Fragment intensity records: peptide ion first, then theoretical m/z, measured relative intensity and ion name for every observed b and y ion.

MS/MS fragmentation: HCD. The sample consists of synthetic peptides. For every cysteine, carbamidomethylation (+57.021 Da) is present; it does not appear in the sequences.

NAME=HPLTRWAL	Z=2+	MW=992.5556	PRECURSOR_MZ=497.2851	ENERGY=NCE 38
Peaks
132.102 5.0 y1
203.139 2.0 y2
235.119 22.0 b2
303.180 1.0 b5^2
389.218 1.0 y3
396.219 3.0 b6^2
428.756 4.0 y7^2
431.738 15.0 b7^2
545.319 4.0 y4
646.367 33.0 y5
759.451 37.0 y6
856.504 100.0 y7
END

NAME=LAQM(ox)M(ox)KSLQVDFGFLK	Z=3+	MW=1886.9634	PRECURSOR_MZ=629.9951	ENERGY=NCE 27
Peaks
147.113 27.2 y1
185.128 78.3 b2
260.197 20.6 y2
313.187 26.1 b3
363.695 3.3 y6^2
368.180 5.4 b6^2
407.265 7.6 y3
411.696 32.6 b7^2
413.229 8.7 y7^2
460.222 10.9 b4
464.287 25.0 y4
477.258 19.6 y8^2
532.267 41.3 b9^2
533.800 4.3 y9^2
577.316 1.1 y10^2
581.802 16.3 b10^2
607.258 9.8 b5
611.355 71.8 y5
639.315 14.1 b11^2
641.364 14.1 y11^2
712.849 3.3 b12^2
714.881 26.1 y12^2
726.382 98.9 y6
735.353 5.4 b6
741.360 7.6 b13^2
788.399 71.8 y13^2
814.894 2.2 b14^2
822.385 17.4 b7
825.451 100.0 y7
852.428 58.7 y14^2
887.947 53.3 y15^2
935.469 14.1 b8
953.509 54.4 y8
1063.527 5.4 b9
1066.593 8.7 y9
1153.625 7.6 y10
1281.720 2.2 y11
END

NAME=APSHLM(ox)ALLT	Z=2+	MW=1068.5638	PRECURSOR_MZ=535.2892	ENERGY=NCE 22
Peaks
120.066 36.0 y1
233.150 47.0 y2
327.157 2.0 b6^2
346.234 2.0 y3
362.676 5.0 b7^2
393.188 1.0 b4
417.271 2.0 y4
419.218 91.0 b8^2
475.760 100.0 b9^2
506.272 3.0 b5
653.308 8.0 b6
724.345 9.0 b7
837.429 69.0 b8
950.513 31.0 b9
END

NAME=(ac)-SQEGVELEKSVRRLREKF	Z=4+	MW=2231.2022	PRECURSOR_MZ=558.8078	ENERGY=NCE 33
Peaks
166.086 2.0 y1
258.108 9.0 b2
294.181 2.0 y2
387.151 2.0 b3
440.274 7.0 y10^3
444.173 2.0 b4
483.288 2.0 y11^3
520.983 16.0 y12^3
563.997 31.0 y13^3
595.859 2.0 y9^2
597.020 11.0 y14^3
616.027 100.0 y15^3
647.017 8.0 b16^3
659.041 60.0 y16^3
659.907 9.0 y10^2
689.715 2.0 b17^3
701.727 11.0 y17^3
724.428 4.0 y11^2
780.970 5.0 y12^2
845.492 9.0 y13^2
905.500 3.0 b15^2
923.536 5.0 y15^2
END

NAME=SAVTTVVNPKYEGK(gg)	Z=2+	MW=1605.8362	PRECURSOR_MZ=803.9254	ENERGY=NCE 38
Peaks
159.076 43.0 b2
258.145 37.0 b3
261.156 29.0 y1
318.177 33.0 y2
359.193 16.0 b4
447.220 8.0 y3
460.240 6.0 b5
559.309 4.0 b6
610.283 26.0 y4
738.378 19.0 y5
835.431 100.0 y6
949.474 20.0 y7
1048.542 14.0 y8
1147.611 6.0 y9
1248.658 5.0 y10
1349.706 2.0 y11
END

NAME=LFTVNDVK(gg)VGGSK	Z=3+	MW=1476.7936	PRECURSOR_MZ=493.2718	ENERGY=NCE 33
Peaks
147.113 15.0 y1
234.145 8.0 y2
261.160 41.0 b2
291.166 11.0 y3
345.201 8.0 y6^2
348.188 74.0 y4
362.207 9.0 b3
394.735 10.0 y7^2
447.256 82.0 y5
452.248 7.0 y8^2
509.270 26.0 y9^2
558.804 14.0 y10^2
609.328 17.0 y11^2
682.862 8.0 y12^2
689.394 87.0 y6
788.462 30.0 y7
903.489 41.0 y8
1017.532 100.0 y9
1116.601 14.0 y10
END

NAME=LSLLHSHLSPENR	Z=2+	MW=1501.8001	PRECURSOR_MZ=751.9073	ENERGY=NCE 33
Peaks
175.119 19.0 y1
201.123 12.7 b2
289.162 36.5 y2
314.207 19.0 b3
426.720 3.2 y7^2
427.292 3.2 b4
451.266 6.3 b8^2
470.236 6.3 y8^2
515.257 38.1 y4
538.765 52.4 y9^2
564.350 22.2 b5
595.307 19.0 y10^2
602.289 57.1 y5
651.382 17.5 b6
651.849 14.3 y11^2
695.365 17.5 y12^2
715.373 44.4 y6
788.441 14.3 b7
852.432 61.9 y7
901.525 12.7 b8
939.464 100.0 y8
988.557 9.5 b9
1076.523 60.3 y9
1189.607 9.5 y10
1214.653 6.3 b11
1328.696 3.2 b12
END